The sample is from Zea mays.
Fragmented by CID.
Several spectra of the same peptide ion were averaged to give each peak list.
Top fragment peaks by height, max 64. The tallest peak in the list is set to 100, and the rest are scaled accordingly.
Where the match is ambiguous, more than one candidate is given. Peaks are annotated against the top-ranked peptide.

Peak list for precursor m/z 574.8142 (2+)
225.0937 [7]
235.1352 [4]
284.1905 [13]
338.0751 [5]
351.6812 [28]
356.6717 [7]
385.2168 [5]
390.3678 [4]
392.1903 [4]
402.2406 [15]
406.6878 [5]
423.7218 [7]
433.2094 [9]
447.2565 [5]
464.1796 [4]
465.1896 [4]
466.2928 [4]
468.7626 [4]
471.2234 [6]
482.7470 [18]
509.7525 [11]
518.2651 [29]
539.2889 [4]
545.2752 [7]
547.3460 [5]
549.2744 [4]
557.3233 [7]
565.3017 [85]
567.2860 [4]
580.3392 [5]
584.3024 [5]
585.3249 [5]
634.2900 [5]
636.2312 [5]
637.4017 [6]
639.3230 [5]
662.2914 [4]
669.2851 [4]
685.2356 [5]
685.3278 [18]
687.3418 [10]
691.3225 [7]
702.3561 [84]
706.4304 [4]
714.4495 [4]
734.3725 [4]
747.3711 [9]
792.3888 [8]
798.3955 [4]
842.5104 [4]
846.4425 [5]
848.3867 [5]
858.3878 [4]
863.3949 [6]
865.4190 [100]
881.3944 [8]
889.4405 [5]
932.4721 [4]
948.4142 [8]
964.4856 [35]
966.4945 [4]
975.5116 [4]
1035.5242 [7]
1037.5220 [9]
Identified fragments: [(284.1905, "b3"), (351.6812, "y5^2"), (385.2168, "y3-17"), (402.2406, "y3"), (423.7218, "b7^2"), (433.2094, "y6^2"), (447.2565, "b4"), (464.1796, "int(YHY)"), (471.2234, "int(AVYH)"), (482.7470, "y7^2"), (509.7525, "y8-17^2"), (518.2651, "y8^2"), (565.3017, "y4"), (584.3024, "b5"), (685.3278, "y5-17"), (702.3561, "y5"), (747.3711, "b6"), (846.4425, "b7"), (848.3867, "y6-17"), (865.4190, "y6"), (964.4856, "y7"), (1035.5242, "y8")]
Best candidate: LAVYHYVQR - 0.99
Modifications: none | Elemental formula: C54H81N15O13 | Bonds covered: 7 of 8 | Stretches of unproven order: Q8-R9